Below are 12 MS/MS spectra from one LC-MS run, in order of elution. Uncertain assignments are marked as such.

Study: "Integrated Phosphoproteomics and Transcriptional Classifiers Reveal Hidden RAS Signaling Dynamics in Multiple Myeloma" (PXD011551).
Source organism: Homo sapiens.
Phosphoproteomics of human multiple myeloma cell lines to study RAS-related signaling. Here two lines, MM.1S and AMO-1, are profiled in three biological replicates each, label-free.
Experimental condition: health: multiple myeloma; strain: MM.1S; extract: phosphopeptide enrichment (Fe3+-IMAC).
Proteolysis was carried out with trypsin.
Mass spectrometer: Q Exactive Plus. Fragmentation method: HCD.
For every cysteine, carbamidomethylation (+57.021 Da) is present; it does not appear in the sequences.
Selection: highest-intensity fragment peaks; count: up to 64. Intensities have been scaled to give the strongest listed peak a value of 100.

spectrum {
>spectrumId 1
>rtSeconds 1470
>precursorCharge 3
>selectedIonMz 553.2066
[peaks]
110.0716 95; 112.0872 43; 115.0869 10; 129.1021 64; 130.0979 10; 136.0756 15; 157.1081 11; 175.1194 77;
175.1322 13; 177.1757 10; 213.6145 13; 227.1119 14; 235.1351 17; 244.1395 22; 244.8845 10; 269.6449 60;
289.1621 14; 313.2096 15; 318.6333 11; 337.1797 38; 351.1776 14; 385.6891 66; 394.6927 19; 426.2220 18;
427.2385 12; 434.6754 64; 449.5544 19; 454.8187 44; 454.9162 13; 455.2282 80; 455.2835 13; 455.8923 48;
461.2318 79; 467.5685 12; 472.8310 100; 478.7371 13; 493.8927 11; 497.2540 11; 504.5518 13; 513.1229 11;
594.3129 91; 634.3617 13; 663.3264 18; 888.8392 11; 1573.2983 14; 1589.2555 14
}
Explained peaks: immonium H 110.0716, immonium R-NH3 112.0872, immonium Y 136.0756, y1-H2O 157.1081, y1 175.1194, y3++ 213.6145, b2-NH3 227.1119, b4-H3PO4++ 235.1351, b2 244.1395, y2 289.1621, b5-H3PO4++ 318.6333, y3 426.2220, y4 497.2540, y5 594.3129
Candidate peptides:
1. SRS[Phospho]RS[Phospho]YS[Phospho]PAHNR, 75%
2. SRS[Phospho]RSY[Phospho]S[Phospho]PAHNR, 10%
3. S[Phospho]RSRS[Phospho]YS[Phospho]PAHNR, 5%
Localization is not certain.
From protein: Thyroid hormone receptor-associated protein 3 (THRAP3, Q9Y2W1); Residues: 49-60

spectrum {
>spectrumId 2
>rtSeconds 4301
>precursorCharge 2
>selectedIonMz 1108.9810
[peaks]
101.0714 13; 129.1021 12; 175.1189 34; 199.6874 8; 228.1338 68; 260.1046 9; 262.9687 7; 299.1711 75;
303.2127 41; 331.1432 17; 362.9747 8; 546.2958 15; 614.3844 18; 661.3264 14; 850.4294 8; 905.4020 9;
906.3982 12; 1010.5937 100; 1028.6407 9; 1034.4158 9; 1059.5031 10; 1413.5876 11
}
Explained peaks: immonium Q 101.0714, y1 175.1189, b2 228.1338, internal-MQ 260.1046, b3 299.1711, y2 303.2127, internal-QAM 331.1432, y4 546.2958, y5 661.3264, y7 905.4020, y7 iso1 906.3982
Candidate peptides:
1. VQAMQISS[Phospho]EKEEDDNEKR with an M+1 precursor, 45%
2. VQAMQIS[Phospho]SEKEEDDNEKR with an M+1 precursor, 40%
Localization is not certain.
From protein: Protein CDV3 homolog (CDV3, Q9UKY7); Residues: 100-117

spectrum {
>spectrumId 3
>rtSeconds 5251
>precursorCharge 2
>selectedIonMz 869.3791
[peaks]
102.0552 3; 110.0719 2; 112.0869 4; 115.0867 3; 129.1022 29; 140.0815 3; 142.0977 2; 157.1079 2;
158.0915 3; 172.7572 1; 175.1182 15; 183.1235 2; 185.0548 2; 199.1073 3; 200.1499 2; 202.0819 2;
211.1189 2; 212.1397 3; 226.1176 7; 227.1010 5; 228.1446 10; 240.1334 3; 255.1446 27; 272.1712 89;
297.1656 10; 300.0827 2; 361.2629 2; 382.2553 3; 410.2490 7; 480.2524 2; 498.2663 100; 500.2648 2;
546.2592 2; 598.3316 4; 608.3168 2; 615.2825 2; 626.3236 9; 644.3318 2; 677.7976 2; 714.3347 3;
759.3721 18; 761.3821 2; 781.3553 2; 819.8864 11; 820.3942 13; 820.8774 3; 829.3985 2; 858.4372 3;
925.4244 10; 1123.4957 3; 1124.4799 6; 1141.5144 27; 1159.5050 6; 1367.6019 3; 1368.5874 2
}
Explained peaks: immonium E 102.0552, immonium R-NH3 112.0869, y1-H2O 157.1079, y1-NH3 158.0915, y1 175.1182, internal-EP-CO 199.1073, a2 200.1499, b2-NH3 211.1189, internal-EP 227.1010, b2 228.1446, y2-NH3 255.1446, y2 272.1712, b3-H3PO4 297.1656, b4-H3PO4 410.2490, y4-H2O 480.2524, y4 498.2663, b6-H3PO4 626.3236, y6 714.3347, p-H3PO4++ 819.8864, p-H3PO4++ iso1 820.3942, b11-H3PO4 1141.5144, b13-H3PO4 1367.6019
Candidate peptides:
1. RAS[Phospho]ISEPSDTDPEPR with an M+1 precursor, 60%
2. RASISEPS[Phospho]DTDPEPR with an M+1 precursor, 35%
Localization is not certain.
From protein: Serine/threonine-protein kinase 11-interacting protein (STK11IP, Q8N1F8); Residues: 385-399

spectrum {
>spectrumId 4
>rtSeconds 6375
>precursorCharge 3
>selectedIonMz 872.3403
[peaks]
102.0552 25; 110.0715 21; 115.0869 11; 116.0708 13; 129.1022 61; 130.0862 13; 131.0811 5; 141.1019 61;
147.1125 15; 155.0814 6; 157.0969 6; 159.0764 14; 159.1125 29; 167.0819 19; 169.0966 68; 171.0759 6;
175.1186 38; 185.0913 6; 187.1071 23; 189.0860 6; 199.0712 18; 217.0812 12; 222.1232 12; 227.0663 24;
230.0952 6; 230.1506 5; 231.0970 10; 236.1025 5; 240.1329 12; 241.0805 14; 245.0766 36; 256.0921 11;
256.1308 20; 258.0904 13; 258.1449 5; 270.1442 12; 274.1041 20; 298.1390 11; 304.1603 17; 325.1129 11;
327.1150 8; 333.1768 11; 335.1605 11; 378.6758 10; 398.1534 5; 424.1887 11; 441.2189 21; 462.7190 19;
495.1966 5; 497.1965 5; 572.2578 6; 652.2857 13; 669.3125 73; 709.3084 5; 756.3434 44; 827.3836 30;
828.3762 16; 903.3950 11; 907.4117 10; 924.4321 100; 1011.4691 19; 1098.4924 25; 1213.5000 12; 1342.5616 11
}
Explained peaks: immonium E 102.0552, immonium H 110.0715, internal-TG-CO 131.0811, internal-SP-CO 157.0969, internal-TG 159.0764, a2 159.1125, internal-SP-H2O 167.0819, b2-H2O 169.0966, internal-ST-H2O 171.0759, y1 175.1186, internal-SP 185.0913, b2 187.1071, internal-ST 189.0860, internal-DT-H2O 199.0712, internal-DT 217.0812, internal-ED-H2O 227.0663, internal-PC-CO 230.0952, internal-TE 231.0970, internal-ED 245.0766, internal-TGD-H2O 256.0921, internal-SPA 256.1308, internal-PC 258.0904, b3-H2O 270.1442, internal-TGD 274.1041, y2 304.1603, y5++ 335.1605, y6++ 378.6758, y3-NH3 424.1887, y3 441.2189, y8++ 462.7190, internal-PMHE 495.1966, y4 572.2578, y5-NH3 652.2857, y5 669.3125, y6 756.3434, y7 827.3836, y8-NH3 907.4117, y8 924.4321, y9 1011.4691, y10 1098.4924, y12 1342.5616
Candidate peptides:
1. VSTGDTS[Phospho]PCGTEEDSSPASPMHER with an M+1 precursor, 75%
2. VSTGDT[Phospho]SPCGTEEDSSPASPMHER with an M+1 precursor, 15%
3. VSTGDTSPCGT[Phospho]EEDSSPASPMHER with an M+1 precursor, 5%
Localization is not certain.
From protein: Uncharacterized protein KIAA0930 (KIAA0930, Q6ICG6); Residues: 261-284

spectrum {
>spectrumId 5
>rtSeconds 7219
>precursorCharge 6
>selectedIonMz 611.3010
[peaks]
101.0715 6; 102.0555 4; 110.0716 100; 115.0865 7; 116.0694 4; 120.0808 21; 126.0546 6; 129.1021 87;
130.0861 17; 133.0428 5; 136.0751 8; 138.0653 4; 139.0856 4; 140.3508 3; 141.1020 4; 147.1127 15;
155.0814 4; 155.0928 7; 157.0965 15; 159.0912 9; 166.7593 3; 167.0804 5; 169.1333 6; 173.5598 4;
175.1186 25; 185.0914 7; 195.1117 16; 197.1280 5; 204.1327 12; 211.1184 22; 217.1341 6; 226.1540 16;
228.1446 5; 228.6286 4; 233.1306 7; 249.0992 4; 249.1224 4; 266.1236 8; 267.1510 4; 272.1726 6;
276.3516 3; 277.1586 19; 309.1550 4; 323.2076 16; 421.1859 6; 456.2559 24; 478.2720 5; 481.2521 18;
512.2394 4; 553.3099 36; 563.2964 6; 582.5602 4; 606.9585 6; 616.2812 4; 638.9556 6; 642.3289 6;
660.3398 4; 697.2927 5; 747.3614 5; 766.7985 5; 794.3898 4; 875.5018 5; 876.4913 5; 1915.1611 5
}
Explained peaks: immonium H 110.0716, immonium C(cam) 133.0428, immonium W 159.0912, y1 175.1186, b2-NH3 211.1184, b2 228.1446, y4++ 228.6286, y2 272.1726, y5++ 277.1586, internal-PGPG 309.1550, internal-PPK 323.2076, y4 456.2559, b5-H3PO4 481.2521, y5 553.3099, b15-H3PO4++ 794.3898, y8 875.5018
Candidate peptides:
1. ARPSS[Phospho]PSTSWHRPASPCPSPGPGHTLPPKPPSPR with an M+2 precursor, 35%
2. ARPS[Phospho]SPSTSWHRPASPCPSPGPGHTLPPKPPSPR with an M+2 precursor, 10%
3. ARPSSPSTSWHRPAS[Phospho]PCPSPGPGHTLPPKPPSPR with an M+2 precursor, 5%
4. something unlisted, 50%
Localization is not certain.

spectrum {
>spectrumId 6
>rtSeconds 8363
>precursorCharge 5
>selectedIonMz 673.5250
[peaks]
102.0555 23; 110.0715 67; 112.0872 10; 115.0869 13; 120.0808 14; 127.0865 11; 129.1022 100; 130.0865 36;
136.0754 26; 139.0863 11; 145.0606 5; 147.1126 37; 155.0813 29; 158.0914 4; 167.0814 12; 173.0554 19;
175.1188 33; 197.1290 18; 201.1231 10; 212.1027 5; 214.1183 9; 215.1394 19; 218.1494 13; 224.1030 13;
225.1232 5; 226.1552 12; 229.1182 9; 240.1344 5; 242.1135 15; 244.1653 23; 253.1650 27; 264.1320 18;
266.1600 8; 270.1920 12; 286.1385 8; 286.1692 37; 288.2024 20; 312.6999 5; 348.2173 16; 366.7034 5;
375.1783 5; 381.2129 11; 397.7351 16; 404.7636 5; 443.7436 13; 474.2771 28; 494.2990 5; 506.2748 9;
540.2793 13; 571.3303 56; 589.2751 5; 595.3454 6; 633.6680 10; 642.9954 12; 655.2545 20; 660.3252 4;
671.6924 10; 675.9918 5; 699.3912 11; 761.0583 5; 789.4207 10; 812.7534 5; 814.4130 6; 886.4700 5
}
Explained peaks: immonium E 102.0555, immonium H 110.0715, immonium R-NH3 112.0872, b2-NH3++ 127.0865, y1-H2O 129.1022, y1-NH3 130.0865, immonium Y 136.0754, y1 147.1126, b3-H2O++ 175.1188, y2-NH3 201.1231, y2 218.1494, internal-PGS-H2O 224.1030, internal-PGS 242.1135, b2-NH3 253.1650, b2 270.1920, b5++ 312.6999, y6++ 366.7034, y3 381.2129, b7-H3PO4++ 397.7351, y8++ 443.7436, y4 494.2990, internal-PGHTI 506.2748, b10-H3PO4++ 589.2751, y5 595.3454, y7 789.4207, y8 886.4700
Candidate peptides:
1. LRPTRTS[Phospho]S[Phospho]ESIYSRPGSSIPGSPGHTIYAK with an M+1 precursor, 15%
2. LRPTRTS[Phospho]SES[Phospho]IYSRPGSSIPGSPGHTIYAK with an M+1 precursor, 15%
3. LRPTRT[Phospho]SS[Phospho]ESIYSRPGSSIPGSPGHTIYAK with an M+1 precursor, 5%
4. LRPTRT[Phospho]SSES[Phospho]IYSRPGSSIPGSPGHTIYAK with an M+1 precursor, 5%
5. something unlisted, 60%
Localization is not certain.

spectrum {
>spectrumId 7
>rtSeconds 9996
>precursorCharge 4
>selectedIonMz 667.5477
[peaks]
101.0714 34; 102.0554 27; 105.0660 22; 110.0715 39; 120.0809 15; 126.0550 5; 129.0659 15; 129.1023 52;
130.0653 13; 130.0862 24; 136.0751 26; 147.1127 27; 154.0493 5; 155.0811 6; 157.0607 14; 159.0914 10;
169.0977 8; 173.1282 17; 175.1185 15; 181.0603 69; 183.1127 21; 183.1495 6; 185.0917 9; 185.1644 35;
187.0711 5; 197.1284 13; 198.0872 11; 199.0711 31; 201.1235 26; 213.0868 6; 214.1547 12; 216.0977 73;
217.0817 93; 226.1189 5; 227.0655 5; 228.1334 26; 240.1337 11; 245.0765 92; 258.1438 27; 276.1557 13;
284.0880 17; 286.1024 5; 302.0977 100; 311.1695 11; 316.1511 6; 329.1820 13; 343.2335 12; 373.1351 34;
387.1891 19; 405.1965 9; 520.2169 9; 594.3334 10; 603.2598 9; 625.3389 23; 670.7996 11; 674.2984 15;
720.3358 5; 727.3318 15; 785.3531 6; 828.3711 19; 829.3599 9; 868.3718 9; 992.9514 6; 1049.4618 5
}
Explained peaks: immonium Q 101.0714, immonium E 102.0554, immonium H 110.0715, internal-GA 129.0659, y1-H2O 129.1023, y1-NH3 130.0862, y1 147.1127, internal-IS-CO 173.1282, internal-IS-H2O 183.1127, internal-EG 187.0711, internal-SQ-H2O 198.0872, internal-IS 201.1235, internal-SQ 216.0977, a2 217.0817, b2-H2O 227.0655, internal-GAV 228.1334, b2 245.0765, y2-H2O 258.1438, y2 276.1557, b3-H2O 284.0880, b3 302.0977, internal-ISQ-H2O 311.1695, internal-ISD 316.1511, internal-ISQ 329.1820, b4 373.1351, y3-H2O 387.1891, y3 405.1965, y5-H3PO4 603.2598, y12-H3PO4++ 670.7996, y6-H3PO4 674.2984, y13-H3PO4++ 727.3318, y15-H3PO4++ 828.3711, y8-H3PO4 868.3718
Candidate peptides:
1. DEGAVISQISDISNRDGHAT[Phospho]DEEK with an M+1 precursor, 75%
2. DEGAVISQISDIS[Phospho]NRDGHATDEEK with an M+1 precursor, 25%
Localization is not certain.
From protein: Transforming acidic coiled-coil-containing protein 1 (TACC1, O75410); Residues: 485-508

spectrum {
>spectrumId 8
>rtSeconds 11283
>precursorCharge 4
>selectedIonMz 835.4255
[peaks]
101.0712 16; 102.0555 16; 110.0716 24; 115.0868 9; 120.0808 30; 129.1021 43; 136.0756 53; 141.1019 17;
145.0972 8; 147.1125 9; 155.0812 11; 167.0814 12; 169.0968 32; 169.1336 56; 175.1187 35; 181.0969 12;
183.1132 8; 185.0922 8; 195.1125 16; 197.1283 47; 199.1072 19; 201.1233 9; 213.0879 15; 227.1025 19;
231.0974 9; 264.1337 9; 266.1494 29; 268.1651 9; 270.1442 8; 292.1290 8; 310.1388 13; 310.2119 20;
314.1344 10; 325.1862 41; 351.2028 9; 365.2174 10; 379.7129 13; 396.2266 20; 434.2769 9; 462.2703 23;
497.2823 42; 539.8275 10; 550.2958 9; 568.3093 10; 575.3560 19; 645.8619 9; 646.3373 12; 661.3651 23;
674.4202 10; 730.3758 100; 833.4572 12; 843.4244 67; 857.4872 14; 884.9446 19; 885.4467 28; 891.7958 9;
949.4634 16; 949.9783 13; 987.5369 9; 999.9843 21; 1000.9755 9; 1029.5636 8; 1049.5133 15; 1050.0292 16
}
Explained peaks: immonium Q 101.0712, immonium E 102.0555, immonium Y 136.0756, a2 145.0972, b2-H2O 155.0812, y1 175.1187, internal-APP 266.1494, internal-APV 268.1651, b3 270.1442, internal-PVI 310.2119, internal-PVQ 325.1862, b4-H2O 351.2028, internal-PAPV 365.2174, internal-APVQ 396.2266, internal-PPAPV 462.2703, y5 497.2823, b6-H2O 550.2958, b6 568.3093, internal-PPAPVI 575.3560, y12++ 646.3373, y14++ 730.3758, b9 833.4572, y16++ 843.4244, y17-H3PO4++ 884.9446, y17-H3PO4++ iso1 885.4467, y18-H3PO4++ 949.4634, y19-H3PO4++ 999.9843, b11 1029.5636, y20-H3PO4++ 1049.5133
Candidate peptides:
1. TAPVQAPPAPVIVTET[Phospho]PEPAMTSGVYRPPGAR with an M+1 precursor, 90%
Calculated mass: 3336.6578 Da; Share of listed intensity explained: 54%; Cleavages seen: 9 of 31; From protein: Protein CDV3 homolog (CDV3, Q9UKY7); Residues: 144-175

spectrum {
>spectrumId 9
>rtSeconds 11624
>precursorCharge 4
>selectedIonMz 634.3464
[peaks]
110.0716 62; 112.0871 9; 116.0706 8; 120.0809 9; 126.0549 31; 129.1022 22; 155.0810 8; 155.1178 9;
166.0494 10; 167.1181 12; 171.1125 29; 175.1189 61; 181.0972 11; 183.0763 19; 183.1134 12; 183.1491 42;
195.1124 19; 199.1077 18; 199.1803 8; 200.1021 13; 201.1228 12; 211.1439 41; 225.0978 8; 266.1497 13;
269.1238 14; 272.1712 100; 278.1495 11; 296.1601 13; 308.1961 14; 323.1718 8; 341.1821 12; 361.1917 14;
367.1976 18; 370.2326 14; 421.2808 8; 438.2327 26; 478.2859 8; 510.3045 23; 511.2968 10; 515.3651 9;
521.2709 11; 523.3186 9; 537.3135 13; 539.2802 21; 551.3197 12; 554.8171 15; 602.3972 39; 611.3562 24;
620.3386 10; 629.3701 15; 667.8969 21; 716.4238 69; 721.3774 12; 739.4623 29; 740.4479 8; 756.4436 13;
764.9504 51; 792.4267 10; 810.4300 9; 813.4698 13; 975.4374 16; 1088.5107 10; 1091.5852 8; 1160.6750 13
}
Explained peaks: immonium R-NH3 112.0871, internal-PP-CO 167.1181, a2 171.1125, y1 175.1189, b2-H2O 181.0972, internal-LS-H2O 183.1134, internal-PL-CO 183.1491, internal-PP 195.1124, b2 199.1077, internal-LS 201.1228, internal-PL 211.1439, internal-APP 266.1497, y2 272.1712, b3-H2O 278.1495, b3 296.1601, internal-PPL 308.1961, internal-PTAA 341.1821, internal-PPTA 367.1976, internal-PPLI 421.2808, internal-PPTAA 438.2327, y10-H3PO4++ 511.2968, b6-H2O 521.2709, y5-H3PO4 537.3135, b6 539.2802, internal-PPTAAL 551.3197, y11-H3PO4++ 554.8171, y12-H3PO4++ 611.3562, y13-H3PO4++ 667.8969, y14-H3PO4++ 716.4238, y15-H3PO4++ 764.9504, b9-H2O 792.4267, b9 810.4300, y16-H3PO4++ 813.4698
Candidate peptides:
1. TPPTAALSAPPPLISTLGGRPVS[Phospho]PR with an M+1 precursor, 80%
2. something unlisted, 20%

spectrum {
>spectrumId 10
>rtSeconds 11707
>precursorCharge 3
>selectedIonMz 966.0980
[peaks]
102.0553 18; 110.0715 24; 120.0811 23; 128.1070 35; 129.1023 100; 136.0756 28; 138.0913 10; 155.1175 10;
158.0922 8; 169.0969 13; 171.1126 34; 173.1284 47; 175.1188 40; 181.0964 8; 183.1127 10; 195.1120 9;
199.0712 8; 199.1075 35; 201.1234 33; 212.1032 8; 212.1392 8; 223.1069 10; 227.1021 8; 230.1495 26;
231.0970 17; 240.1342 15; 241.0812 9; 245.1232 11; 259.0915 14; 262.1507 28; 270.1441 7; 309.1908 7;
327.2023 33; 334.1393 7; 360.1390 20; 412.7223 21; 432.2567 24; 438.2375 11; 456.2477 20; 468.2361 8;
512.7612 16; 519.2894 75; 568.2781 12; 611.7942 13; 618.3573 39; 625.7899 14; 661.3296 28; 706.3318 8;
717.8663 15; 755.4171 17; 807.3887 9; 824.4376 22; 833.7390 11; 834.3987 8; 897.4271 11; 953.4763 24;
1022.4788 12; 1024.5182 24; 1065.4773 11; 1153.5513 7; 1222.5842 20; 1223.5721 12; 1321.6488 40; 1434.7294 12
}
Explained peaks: immonium E 102.0553, immonium H 110.0715, immonium Y 136.0756, y1-NH3 158.0922, a2 173.1284, y1 175.1188, b2-H2O 183.1127, b2 201.1234, y2-NH3 245.1232, y2 262.1507, internal-PTK-H2O 309.1908, internal-PTK 327.2023, internal-TEE 360.1390, y8-H3PO4++ 412.7223, y4 432.2567, internal-PTKE 456.2477, y10-H3PO4++ 512.7612, y5 519.2894, y6 618.3573, y7 755.4171, y8-H3PO4 824.4376, y9-H3PO4 953.4763, y10-H3PO4 1024.5182, y11-H3PO4 1153.5513
Candidate peptides:
1. VTPTKESYTEEIVS[Phospho]EAES[Phospho]HVSGISR with an M+1 precursor, 65%
2. VTPTKES[Phospho]YTEEIVSEAES[Phospho]HVSGISR with an M+1 precursor, 10%
3. VTPTKESY[Phospho]TEEIVSEAES[Phospho]HVSGISR with an M+1 precursor, 5%
4. VTPT[Phospho]KESYTEEIVSEAES[Phospho]HVSGISR with an M+1 precursor, 5%
5. something unlisted, 15%
Localization is not certain.
From protein: Deoxynucleotidyltransferase terminal-interacting protein 2 (DNTTIP2, Q5QJE6); Residues: 128-152

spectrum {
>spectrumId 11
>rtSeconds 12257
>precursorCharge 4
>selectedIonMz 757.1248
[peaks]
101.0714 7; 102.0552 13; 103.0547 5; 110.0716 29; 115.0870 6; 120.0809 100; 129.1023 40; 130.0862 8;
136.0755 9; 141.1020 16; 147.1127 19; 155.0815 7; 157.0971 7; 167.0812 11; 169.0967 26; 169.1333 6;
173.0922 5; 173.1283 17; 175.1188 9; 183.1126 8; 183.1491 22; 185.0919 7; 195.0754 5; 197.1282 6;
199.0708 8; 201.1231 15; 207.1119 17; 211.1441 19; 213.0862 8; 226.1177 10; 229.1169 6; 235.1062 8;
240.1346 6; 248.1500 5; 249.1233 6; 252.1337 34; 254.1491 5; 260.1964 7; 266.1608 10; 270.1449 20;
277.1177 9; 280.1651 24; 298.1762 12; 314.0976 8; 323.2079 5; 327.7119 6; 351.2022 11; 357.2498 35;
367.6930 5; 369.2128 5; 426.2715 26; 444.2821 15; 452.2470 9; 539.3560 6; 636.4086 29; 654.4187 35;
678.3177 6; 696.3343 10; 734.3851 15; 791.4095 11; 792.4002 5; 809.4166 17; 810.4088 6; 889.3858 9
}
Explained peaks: immonium E 102.0552, immonium H 110.0716, immonium F 120.0809, y1-H2O 129.1023, y1-NH3 130.0862, y1 147.1127, b2-H2O 248.1500, internal-PAT-H2O 252.1337, y2 260.1964, b2 266.1608, internal-PAT 270.1449, internal-TVP-H2O 280.1651, internal-TVP 298.1762, y3 357.2498, y6++ 367.6930, internal-PATV 369.2128, y4-H3PO4 426.2715, y5-H3PO4 539.3560, y6-H3PO4 636.4086, b6-H2O 678.3177, b6 696.3343, y6 734.3851, b7-H2O 791.4095, b15++ 792.4002, b7 809.4166
Candidate peptides:
1. HKSDVEIPATVTAFSFEDDTVPLS[Phospho]PLK with an M+2 precursor, 55%
2. HKSDVEIPATVTAFSFEDDT[Phospho]VPLSPLK with an M+2 precursor, 10%
3. HKSDVEIPATVTAFS[Phospho]FEDDTVPLSPLK with an M+2 precursor, 10%
4. HKSDVEIPAT[Phospho]VTAFSFEDDTVPLSPLK with an M+2 precursor, 10%
5. something unlisted, 15%
Localization is not certain.

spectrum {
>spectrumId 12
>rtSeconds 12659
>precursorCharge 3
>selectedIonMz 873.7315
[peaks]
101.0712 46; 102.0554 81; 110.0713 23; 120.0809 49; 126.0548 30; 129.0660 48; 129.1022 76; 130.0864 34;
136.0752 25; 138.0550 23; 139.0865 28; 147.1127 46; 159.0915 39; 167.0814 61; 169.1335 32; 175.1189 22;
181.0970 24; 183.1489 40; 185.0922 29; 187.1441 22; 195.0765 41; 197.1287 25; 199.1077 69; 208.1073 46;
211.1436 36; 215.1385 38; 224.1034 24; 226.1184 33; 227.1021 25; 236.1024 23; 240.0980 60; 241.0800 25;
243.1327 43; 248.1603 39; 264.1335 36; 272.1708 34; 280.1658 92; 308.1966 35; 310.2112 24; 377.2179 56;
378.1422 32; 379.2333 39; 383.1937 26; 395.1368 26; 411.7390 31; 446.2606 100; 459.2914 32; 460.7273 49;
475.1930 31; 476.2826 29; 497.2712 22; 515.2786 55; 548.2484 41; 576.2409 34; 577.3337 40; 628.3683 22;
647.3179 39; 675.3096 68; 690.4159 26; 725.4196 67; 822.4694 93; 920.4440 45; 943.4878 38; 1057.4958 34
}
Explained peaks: immonium Q 101.0712, immonium E 102.0554, y1-H2O 129.1022, y1-NH3 130.0864, y1 147.1127, b2-H2O 181.0970, b2 199.1077, y2 248.1603, internal-PPL 308.1966, internal-PLV 310.2112, internal-S[Phospho]PL 378.1422, y8-H3PO4++ 411.7390, y4 446.2606, y8++ 460.7273, internal-PS[Phospho]PL 475.1930, y5-H3PO4 515.2786, a5 548.2484, b5 576.2409, b6-H3PO4 577.3337, y6-H3PO4 628.3683, a6 647.3179, b6 675.3096, b7-H3PO4 690.4159, y7-H3PO4 725.4196, y8-H3PO4 822.4694, y8 920.4440, b10-H2O 1057.4958
Candidate peptides:
1. TPS[Phospho]PLVLEGTIEQSS[Phospho]PPLS[Phospho]PTTK, 40%
2. TPS[Phospho]PLVLEGTIEQS[Phospho]SPPLS[Phospho]PTTK, 20%
3. T[Phospho]PSPLVLEGTIEQSS[Phospho]PPLS[Phospho]PTTK, 15%
4. TPS[Phospho]PLVLEGT[Phospho]IEQSSPPLS[Phospho]PTTK, 5%
5. something unlisted, 20%
Localization is not certain.
From protein: Lymphocyte-specific protein 1 (LSP1, P33241); Residues: 175-197